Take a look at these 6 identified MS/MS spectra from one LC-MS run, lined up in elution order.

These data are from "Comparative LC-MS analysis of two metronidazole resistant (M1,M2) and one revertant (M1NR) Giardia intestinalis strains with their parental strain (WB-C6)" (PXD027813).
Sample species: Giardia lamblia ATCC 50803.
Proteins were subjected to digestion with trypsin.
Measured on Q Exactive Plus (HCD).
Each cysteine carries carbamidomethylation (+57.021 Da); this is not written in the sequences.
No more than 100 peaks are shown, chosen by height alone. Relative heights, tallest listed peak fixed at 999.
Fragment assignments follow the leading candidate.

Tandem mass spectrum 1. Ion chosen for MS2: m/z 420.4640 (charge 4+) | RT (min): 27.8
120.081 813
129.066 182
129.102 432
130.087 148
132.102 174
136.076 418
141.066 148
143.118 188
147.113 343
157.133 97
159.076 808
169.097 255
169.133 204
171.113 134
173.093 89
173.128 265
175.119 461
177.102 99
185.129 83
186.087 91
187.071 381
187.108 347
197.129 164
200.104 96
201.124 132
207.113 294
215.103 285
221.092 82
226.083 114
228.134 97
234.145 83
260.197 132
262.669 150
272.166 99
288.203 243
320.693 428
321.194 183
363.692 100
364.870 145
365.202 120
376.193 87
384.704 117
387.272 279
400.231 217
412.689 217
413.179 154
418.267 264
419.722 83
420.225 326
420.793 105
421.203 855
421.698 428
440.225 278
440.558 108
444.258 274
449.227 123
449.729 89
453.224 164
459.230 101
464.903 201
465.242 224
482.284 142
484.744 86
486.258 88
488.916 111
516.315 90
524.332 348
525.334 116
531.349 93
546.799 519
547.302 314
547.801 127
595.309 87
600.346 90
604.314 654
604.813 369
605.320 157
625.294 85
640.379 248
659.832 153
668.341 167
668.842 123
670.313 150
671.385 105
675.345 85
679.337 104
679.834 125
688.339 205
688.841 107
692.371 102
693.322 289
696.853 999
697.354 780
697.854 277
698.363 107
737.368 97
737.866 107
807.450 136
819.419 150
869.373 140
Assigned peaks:
| m/z | ion |
|---|---|
| 696.853 | y12²⁺ |
| 697.354 | y12²⁺+i |
| 604.314 | y10²⁺ |
| 546.799 | y9²⁺ |
| 175.119 | y1 |
| 604.813 | y10²⁺+i |
| 524.332 | y4 |
| 187.108 | a2 |
| 547.302 | y9²⁺+i |
| 215.103 | b2 |
| 387.272 | y3 |
| 440.225 | RPAD internal |
| 697.854 | y12²⁺+2i |
| 288.203 | y2 |
| 465.242 | y12³⁺+i |
| 688.339 | y12-NH3²⁺ |
| 464.903 | y12³⁺ |
| 668.341 | y11²⁺ |
| 605.320 | y10²⁺+2i |
| 659.832 | y11-NH3²⁺ |
| 262.669 | y4²⁺ |
| 364.870 | y9³⁺ |
| 807.450 | y7 |
| 547.801 | y9²⁺+2i |
| 668.842 | y11²⁺+i |
| 365.202 | y9³⁺+i |
| 525.334 | y4+i |
| 688.841 | y12-NH3²⁺+i |
| 595.309 | y10-H2O²⁺ |
ID: VDAGQDERPADHVIR via the M+1 peak - secure, 99%
Source protein: Kinase, NEK (GL50803_0016967, A8B932)
Organism: Giardia intestinalis
Observed mass: 1677.827 Da (M+1 peak)

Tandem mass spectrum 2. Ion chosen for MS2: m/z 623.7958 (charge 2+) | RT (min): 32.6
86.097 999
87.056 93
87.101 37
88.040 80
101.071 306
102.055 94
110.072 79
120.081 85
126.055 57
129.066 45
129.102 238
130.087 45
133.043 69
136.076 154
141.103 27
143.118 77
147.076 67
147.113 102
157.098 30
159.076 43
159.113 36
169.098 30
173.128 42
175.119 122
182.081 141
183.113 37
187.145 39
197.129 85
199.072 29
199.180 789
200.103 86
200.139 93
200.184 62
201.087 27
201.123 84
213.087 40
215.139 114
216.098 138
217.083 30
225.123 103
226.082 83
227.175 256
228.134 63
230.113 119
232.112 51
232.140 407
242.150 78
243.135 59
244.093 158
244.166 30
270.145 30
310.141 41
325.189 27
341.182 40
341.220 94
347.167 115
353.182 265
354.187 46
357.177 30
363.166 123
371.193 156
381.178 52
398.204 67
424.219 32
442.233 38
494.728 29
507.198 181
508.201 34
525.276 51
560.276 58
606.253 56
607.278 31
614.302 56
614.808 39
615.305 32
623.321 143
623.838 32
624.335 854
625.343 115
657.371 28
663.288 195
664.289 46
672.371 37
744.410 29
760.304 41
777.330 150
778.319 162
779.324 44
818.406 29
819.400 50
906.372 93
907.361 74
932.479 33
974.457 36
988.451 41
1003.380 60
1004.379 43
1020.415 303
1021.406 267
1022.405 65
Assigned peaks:
| m/z | ion |
|---|---|
| 86.097 | imm(L/I) |
| 199.180 | a2 |
| 232.140 | y2 |
| 1020.415 | y9 |
| 227.175 | b2 |
| 129.102 | GV-CO internal |
| 663.288 | y6 |
| 507.198 | y4 |
| 244.093 | NE internal |
| 777.330 | y7 |
| 216.098 | NE-CO internal |
| 175.119 | y1 |
| 347.167 | y3 |
| 102.055 | imm(E) |
| 341.220 | b3 |
| 200.139 | IN-CO internal |
| 906.372 | y8 |
| 87.056 | imm(N) |
| 226.082 | NE-H2O internal |
| 133.043 | imm(C(cam)) |
| 228.134 | IN internal |
| 200.184 | a2+i |
| 1003.380 | y9-NH3 |
| 664.289 | y6+i |
| 1004.379 | y9-NH3+i |
| 760.304 | y7-NH3 |
| 87.101 | imm(L/I)+i |
| 508.201 | y4+i |
| 357.177 | INE internal |
| 157.098 | GV internal |
ID: LINENGVCN[+0.9840]GR - secure, 99%
Source protein: High cysteine membrane protein Group 1 (GL50803_0016318, A8BEV3)
Organism: Giardia intestinalis
Observed mass: 1245.577 Da

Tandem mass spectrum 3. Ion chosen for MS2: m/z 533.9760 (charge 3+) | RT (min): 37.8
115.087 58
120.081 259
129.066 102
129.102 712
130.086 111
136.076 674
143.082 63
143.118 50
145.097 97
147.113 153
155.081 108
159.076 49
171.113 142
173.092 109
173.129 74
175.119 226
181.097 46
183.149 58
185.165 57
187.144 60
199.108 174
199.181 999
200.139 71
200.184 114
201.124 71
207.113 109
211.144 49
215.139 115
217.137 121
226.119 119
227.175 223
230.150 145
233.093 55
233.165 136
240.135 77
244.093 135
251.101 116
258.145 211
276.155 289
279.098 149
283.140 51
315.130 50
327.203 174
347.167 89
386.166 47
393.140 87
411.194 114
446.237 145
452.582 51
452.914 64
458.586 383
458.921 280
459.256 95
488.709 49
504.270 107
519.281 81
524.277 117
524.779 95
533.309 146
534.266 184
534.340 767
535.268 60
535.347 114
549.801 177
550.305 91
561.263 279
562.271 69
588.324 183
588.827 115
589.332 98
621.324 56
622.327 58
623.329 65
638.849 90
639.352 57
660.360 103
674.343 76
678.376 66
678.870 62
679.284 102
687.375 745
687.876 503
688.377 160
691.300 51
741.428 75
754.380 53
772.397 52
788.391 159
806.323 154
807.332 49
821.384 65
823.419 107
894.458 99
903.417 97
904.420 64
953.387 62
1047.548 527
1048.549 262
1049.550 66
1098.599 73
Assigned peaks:
| m/z | ion |
|---|---|
| 199.181 | a2 |
| 687.375 | y12²⁺ |
| 129.102 | y1-H2O |
| 1047.548 | y9 |
| 687.876 | y12²⁺+i |
| 458.586 | y12³⁺ |
| 276.155 | y2 |
| 458.921 | y12³⁺+i |
| 1048.549 | y9+i |
| 120.081 | imm(F) |
| 227.175 | b2 |
| 258.145 | y2-H2O |
| 588.324 | y10²⁺ |
| 327.203 | PTK internal |
| 688.377 | y12²⁺+2i |
| 147.113 | y1 |
| 524.277 | y9²⁺ |
| 588.827 | y10²⁺+i |
| 200.184 | a2+i |
| 130.086 | y1-NH3 |
| 589.332 | y10²⁺+2i |
| 524.779 | y9²⁺+i |
| 459.256 | y12³⁺+2i |
| 638.849 | y11²⁺ |
| 519.281 | y4 |
| 1049.550 | y9+2i |
| 678.376 | y12-H2O²⁺ |
| 639.352 | y11²⁺+i |
| 283.140 | PGQ internal |
ID: LIPTKPGQFVKDEK - secure, 99%
Source protein: Dynamin (GL50803_0014373, E2RU04)
Organism: Giardia intestinalis
Observed mass: 1598.906 Da
Cleavage: one end was not made by the enzyme

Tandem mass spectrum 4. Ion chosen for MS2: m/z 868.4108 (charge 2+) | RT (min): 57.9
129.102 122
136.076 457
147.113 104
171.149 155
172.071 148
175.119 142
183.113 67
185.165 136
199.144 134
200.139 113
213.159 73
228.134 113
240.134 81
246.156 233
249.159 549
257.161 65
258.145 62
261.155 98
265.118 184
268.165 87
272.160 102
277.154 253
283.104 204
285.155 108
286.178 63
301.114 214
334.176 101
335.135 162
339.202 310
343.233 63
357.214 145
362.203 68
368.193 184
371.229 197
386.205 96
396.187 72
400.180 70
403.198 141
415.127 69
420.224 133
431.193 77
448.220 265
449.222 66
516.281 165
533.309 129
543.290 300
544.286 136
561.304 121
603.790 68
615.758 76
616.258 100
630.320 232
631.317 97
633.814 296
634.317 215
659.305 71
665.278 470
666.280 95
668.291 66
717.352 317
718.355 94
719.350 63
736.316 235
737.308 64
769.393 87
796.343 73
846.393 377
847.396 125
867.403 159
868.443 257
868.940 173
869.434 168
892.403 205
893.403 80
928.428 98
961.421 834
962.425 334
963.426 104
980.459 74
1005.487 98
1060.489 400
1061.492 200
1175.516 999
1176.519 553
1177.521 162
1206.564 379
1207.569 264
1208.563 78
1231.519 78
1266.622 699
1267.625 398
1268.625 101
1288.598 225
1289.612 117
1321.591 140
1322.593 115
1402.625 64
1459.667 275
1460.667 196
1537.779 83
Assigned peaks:
| m/z | ion |
|---|---|
| 1175.516 | y11 |
| 961.421 | y9 |
| 1176.519 | y11+i |
| 249.159 | a2 |
| 136.076 | imm(Y) |
| 1060.489 | y10 |
| 846.393 | y8 |
| 962.425 | y9+i |
| 717.352 | y7 |
| 543.290 | y5 |
| 1459.667 | y14 |
| 448.220 | b4 |
| 277.154 | b2 |
| 246.156 | y2 |
| 630.320 | y6 |
| 1288.598 | y12 |
| 1061.492 | y10+i |
| 1460.667 | y14+i |
| 335.135 | YGN internal |
| 1177.521 | y11+2i |
| 172.071 | GN internal |
| 175.119 | y1 |
| 420.224 | a4 |
| 533.309 | a5 |
| 847.396 | y8+i |
| 561.304 | b5 |
| 1289.612 | y12+i |
| 200.139 | NI-CO internal |
| 228.134 | NI internal |
| 285.155 | GNI internal |
| 963.426 | y9+2i |
| 334.176 | b3 |
| 718.355 | y7+i |
| 431.193 | b4-NH3 |
| 659.305 | b6-NH3 |
| 400.180 | GNID internal |
| 449.222 | b4+i |
ID: LYGNIDVDESSPAEAR - secure, 99%
Source protein: Lipid binding protein (GL50803_005800, A0A644F1D4)
Organism: Giardia intestinalis
Observed mass: 1734.807 Da
Cleavage: one end was not made by the enzyme

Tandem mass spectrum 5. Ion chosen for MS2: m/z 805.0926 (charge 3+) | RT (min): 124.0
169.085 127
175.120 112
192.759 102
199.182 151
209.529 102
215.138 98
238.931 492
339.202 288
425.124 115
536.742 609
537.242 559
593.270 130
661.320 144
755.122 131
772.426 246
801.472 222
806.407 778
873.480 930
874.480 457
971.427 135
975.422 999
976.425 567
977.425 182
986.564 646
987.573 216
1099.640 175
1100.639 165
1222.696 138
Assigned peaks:
| m/z | ion |
|---|---|
| 975.422 | b8 |
| 873.480 | y8 |
| 986.564 | y9 |
| 976.425 | b8+i |
| 874.480 | y8+i |
| 339.202 | PLQ internal |
| 772.426 | y7 |
| 987.573 | y9+i |
| 977.425 | b8+2i |
| 1099.640 | y10 |
| 1100.639 | y10+i |
| 175.120 | y1 |
| 215.138 | LT internal |
ID: IPMQENFDPLQLLTNDALIAR via the M+1 peak - probable, 90%
Source protein: Outer-arm dynein beta (GL50803_0017243B, A0A644FF90)
Organism: Giardia intestinalis
Observed mass: 2412.256 Da (M+1 peak)

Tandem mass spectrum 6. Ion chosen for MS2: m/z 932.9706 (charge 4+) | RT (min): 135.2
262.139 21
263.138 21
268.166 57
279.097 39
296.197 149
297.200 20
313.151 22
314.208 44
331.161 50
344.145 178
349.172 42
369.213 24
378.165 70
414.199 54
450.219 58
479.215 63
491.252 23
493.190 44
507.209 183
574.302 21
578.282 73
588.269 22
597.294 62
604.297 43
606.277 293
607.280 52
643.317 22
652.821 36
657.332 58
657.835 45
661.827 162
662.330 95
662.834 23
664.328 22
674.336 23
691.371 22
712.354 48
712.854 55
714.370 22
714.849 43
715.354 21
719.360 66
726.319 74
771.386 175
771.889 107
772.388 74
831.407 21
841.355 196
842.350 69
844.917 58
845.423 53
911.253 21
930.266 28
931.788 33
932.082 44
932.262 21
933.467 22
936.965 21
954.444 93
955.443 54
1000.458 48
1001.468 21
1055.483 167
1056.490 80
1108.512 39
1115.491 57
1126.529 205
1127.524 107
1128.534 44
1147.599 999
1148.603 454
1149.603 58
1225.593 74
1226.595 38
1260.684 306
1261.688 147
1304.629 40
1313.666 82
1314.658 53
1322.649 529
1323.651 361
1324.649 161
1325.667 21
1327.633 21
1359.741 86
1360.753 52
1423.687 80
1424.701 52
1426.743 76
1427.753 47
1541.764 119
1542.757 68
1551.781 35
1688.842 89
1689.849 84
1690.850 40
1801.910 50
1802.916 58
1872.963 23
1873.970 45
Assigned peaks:
| m/z | ion |
|---|---|
| 1322.649 | y12 |
| 1323.651 | y12+i |
| 1126.529 | y10 |
| 841.355 | y7 |
| 344.145 | IDD internal |
| 771.386 | b13²⁺ |
| 1055.483 | y9 |
| 661.827 | y12²⁺ |
| 1324.649 | y12+2i |
| 296.197 | b3-H2O |
| 1541.764 | b13 |
| 1127.524 | y10+i |
| 771.889 | b13²⁺+i |
| 662.330 | y12²⁺+i |
| 954.444 | y8 |
| 1688.842 | b14 |
| 1689.849 | b14+i |
| 1313.666 | b11 |
| 1056.490 | y9+i |
| 1423.687 | y13 |
| 1426.743 | b12 |
| 772.388 | b13²⁺+2i |
| 1225.593 | y11 |
| 726.319 | y6 |
| 378.165 | EFT internal |
| 1542.757 | b13+i |
| 597.294 | y5 |
| 1802.916 | b15+i |
| 657.332 | b11²⁺ |
| 450.219 | y4 |
| 844.917 | b14²⁺ |
| 268.166 | PVA internal |
| 712.854 | y13²⁺+i |
| 955.443 | y8+i |
| 845.423 | b14²⁺+i |
| 1424.701 | y13+i |
| 331.161 | y3-H2O |
| 1801.910 | b15 |
| 712.354 | y13²⁺ |
| 1427.753 | b12+i |
| 1873.970 | b16+i |
| 657.835 | b11²⁺+i |
| 1128.534 | y10+2i |
| 493.190 | DEFT internal |
| 314.208 | b3 |
| 604.297 | y11-H2O²⁺ |
| 349.172 | y3 |
| 1304.629 | y12-H2O |
| 1690.850 | b14+2i |
| 1108.512 | y10-H2O |
| 1226.595 | y11+i |
| 652.821 | y12-H2O²⁺ |
| 369.213 | ATPV internal |
| 1872.963 | b16 |
| 662.834 | y12²⁺+2i |
| 1327.633 | y25-H2O²⁺ |
| 262.139 | y2 |
| 936.965 | b16²⁺ |
| 297.200 | b3-H2O+i |
ID: ITVIDDIEREEIDFIATTTGATPVATIDEFTSDK via the M+2 peak - secure, 99%
Source protein: T-complex protein 1 subunit delta (GL50803_0017482, A8BFG4)
Organism: Giardia intestinalis
Observed mass: 3727.853 Da (M+2 peak)